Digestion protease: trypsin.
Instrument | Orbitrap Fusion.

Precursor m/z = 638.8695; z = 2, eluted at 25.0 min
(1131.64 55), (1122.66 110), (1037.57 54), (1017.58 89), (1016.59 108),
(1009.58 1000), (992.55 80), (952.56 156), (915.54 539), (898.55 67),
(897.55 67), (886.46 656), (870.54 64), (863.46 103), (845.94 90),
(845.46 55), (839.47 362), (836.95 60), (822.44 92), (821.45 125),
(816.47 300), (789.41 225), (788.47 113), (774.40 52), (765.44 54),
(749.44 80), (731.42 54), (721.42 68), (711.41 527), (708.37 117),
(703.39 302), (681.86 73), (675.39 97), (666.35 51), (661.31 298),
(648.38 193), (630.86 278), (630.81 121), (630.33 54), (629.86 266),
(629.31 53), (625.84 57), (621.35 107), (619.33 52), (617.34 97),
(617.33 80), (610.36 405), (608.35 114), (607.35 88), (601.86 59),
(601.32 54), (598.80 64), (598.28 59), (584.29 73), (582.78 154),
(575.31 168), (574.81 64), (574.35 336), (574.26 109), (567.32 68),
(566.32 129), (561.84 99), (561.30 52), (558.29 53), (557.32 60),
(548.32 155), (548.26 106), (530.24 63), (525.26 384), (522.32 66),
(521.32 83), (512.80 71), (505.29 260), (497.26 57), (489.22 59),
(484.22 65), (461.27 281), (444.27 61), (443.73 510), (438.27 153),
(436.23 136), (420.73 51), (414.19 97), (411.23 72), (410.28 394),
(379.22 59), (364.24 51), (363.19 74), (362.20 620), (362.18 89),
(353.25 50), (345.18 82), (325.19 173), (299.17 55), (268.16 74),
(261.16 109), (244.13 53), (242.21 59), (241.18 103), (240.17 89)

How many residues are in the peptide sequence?
Length: 12 residues.

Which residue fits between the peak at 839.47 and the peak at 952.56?
The step is 113.09; leucine or isoleucine (L/I) has residue mass 113.08 and matches it.

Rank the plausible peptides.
{"GPIGLQHLVTNK": 0.99}

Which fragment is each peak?
1009.58 (y9), 362.20 (y3), 915.54 (b9), 711.41 (y6), 610.36 (y11++), 410.28 (a5), 839.47 (y7), 574.35 (y5), 703.39 (b7), 816.47 (b8), 461.27 (y4), 629.86 (prec-H2O++), 505.29 (y9++), 325.19 (b4), 952.56 (y8), 548.32 (b6-H2O), 438.27 (b5), 436.23 (int(GLQH)), 566.32 (b6), 821.45 (y7-H2O), 788.47 (a8), 1122.66 (y10), 261.16 (y2), 1016.59 (b10), 561.84 (y10++), 675.39 (a7), 822.44 (y7-NH3), 240.17 (a3), 345.18 (y3-NH3), 992.55 (y9-NH3), 268.16 (b3), 411.23 (y7-H2O++), 557.32 (y5-NH3), 601.86 (y11-NH3++), 299.17 (int(GLQ)), 244.13 (y2-NH3)